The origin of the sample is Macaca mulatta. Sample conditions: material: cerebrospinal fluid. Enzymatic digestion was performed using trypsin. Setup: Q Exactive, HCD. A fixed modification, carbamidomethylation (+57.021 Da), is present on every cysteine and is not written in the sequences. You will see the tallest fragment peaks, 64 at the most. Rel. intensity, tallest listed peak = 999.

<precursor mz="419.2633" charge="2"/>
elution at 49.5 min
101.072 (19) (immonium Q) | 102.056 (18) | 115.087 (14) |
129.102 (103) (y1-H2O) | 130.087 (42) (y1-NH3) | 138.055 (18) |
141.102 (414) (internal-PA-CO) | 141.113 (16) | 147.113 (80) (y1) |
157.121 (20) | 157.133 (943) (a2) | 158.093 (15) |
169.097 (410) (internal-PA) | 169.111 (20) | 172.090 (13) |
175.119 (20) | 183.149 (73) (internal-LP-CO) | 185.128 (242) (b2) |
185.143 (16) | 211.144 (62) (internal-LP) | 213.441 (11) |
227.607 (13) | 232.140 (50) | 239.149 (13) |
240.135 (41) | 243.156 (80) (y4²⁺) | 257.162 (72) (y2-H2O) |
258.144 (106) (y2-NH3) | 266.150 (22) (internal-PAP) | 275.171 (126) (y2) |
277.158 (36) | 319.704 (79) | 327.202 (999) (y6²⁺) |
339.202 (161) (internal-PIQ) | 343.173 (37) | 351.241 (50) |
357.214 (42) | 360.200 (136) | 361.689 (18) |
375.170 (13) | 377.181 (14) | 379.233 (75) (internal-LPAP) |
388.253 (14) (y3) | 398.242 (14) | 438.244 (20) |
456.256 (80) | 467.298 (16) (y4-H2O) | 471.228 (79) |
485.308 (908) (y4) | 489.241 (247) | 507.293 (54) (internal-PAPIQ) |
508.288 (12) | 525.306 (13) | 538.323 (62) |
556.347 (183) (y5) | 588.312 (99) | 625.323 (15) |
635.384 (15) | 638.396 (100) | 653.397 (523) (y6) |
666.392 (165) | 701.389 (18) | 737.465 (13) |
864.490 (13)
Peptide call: ALPAPIQK
Certainty: 0.99
PTMs: none
Elemental formula: C39H68N10O10
Mass error: +0.1 ppm
Matched intensity: 77%
Bond coverage: 6 of 7
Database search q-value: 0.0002
Precursor neutral mass: 836.512 Da